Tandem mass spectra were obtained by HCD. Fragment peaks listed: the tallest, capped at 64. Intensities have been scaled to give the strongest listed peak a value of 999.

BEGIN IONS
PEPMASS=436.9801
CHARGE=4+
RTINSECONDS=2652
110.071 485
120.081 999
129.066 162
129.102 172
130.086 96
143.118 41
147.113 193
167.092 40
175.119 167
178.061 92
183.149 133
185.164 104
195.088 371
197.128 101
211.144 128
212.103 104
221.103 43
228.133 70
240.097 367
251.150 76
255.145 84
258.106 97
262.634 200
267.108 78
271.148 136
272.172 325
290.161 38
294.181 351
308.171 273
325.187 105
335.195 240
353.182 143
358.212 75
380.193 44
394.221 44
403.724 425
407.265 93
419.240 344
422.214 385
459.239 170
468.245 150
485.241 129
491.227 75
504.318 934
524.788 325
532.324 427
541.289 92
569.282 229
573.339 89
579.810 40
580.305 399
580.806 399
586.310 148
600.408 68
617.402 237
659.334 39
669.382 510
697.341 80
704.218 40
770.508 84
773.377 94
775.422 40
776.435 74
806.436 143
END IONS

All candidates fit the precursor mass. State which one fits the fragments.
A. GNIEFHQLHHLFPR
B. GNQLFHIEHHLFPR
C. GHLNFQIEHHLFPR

Answer: C, GHLNFQIEHHLFPR.

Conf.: 99%
Ions assigned:
- 110.071: imm H
- 120.081: imm F
- 167.092: a2+
- 175.119: y1+
- 195.088: b2+
- 228.133: LN internal
- 251.150: HL internal
- 255.145: y2-NH3+
- 267.108: EH internal
- 272.172: y2+
- 290.161: b3-H2O+
- 308.171: b3+
- 335.195: y5++
- 358.212: LFP internal
- 380.193: IEH internal
- 394.221: a4+
- 403.724: y6++
- 419.240: y3+
- 422.214: b4+
- 459.239: y7-H2O++
- 468.245: y7++
- 524.788: y8++
- 532.324: y4+
- 541.289: a5+
- 569.282: b5+
- 579.810: y9-H2O++
- 580.305: y9-NH3++
- 580.806: y9-NH3++ isotope
- 669.382: y5+
- 697.341: b6+
- 806.436: y6+